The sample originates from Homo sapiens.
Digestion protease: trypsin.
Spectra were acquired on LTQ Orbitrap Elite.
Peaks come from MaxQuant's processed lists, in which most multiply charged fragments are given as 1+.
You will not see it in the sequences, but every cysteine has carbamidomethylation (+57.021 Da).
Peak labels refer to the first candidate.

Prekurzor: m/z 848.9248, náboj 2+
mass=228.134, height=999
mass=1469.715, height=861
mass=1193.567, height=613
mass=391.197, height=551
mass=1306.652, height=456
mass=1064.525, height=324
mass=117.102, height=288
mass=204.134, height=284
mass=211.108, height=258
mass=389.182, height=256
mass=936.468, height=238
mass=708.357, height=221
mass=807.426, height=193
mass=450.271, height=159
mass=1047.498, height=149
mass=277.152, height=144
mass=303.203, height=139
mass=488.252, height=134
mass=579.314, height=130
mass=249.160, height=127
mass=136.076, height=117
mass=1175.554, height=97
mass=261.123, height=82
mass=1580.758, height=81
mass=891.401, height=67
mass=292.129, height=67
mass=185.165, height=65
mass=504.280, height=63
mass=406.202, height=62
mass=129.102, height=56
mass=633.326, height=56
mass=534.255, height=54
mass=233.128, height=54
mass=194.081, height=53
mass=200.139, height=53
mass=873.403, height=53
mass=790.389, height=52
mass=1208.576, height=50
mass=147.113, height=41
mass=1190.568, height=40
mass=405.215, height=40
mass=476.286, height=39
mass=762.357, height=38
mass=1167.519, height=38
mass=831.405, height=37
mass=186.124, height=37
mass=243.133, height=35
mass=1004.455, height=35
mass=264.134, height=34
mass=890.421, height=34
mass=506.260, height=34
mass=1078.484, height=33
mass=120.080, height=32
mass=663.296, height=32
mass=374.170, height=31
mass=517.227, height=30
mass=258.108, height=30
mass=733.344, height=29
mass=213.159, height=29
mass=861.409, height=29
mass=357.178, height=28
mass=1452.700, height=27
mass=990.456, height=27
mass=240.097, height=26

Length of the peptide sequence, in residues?
Residue count: 14.

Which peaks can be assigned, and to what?
immonium F at 120.080, y1-H2O at 129.102, immonium Y at 136.076, y1 at 147.113, y2-H2O at 186.124, a2 at 200.139, y2 at 204.134, b2-NH3 at 211.108, b2 at 228.134, internal-EQ-H2O at 240.097, internal-LE at 243.133, internal-EQ at 258.108, internal-QY-CO at 264.134, internal-QY at 292.129, y3 at 303.203, internal-QEV at 357.178, b3-NH3 at 374.170, b3 at 391.197, internal-QYL at 405.215, y4 at 450.271, a4 at 476.286, b4 at 504.280, internal-QYLE at 534.255, y5 at 579.314, b5 at 633.326, y6 at 708.357, y7 at 807.426, b7-NH3 at 873.403, b7 at 890.421, y8 at 936.468, y9-NH3 at 1047.498, y9 at 1064.525, y10-H2O at 1175.554, y10 at 1193.567, y11 at 1306.652, y12-NH3 at 1452.700, y12 at 1469.715, y13-NH3 at 1580.758

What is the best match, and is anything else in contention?
VQYLEQEVEEFVGK (confidence 0.99)

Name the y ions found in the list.
y1, y2, y3, y4, y5, y6, y7, y8, y9, y10, y11 and y12.

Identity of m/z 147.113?
m/z 147.113 is due to y1, that is, the last residue (K), charge 1+.

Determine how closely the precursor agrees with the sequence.
Calc. m/z 848.9251, error -0.3 ppm.

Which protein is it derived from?
BAG family molecular chaperone regulator 4 (BAG4, O95429), residues 390 to 403.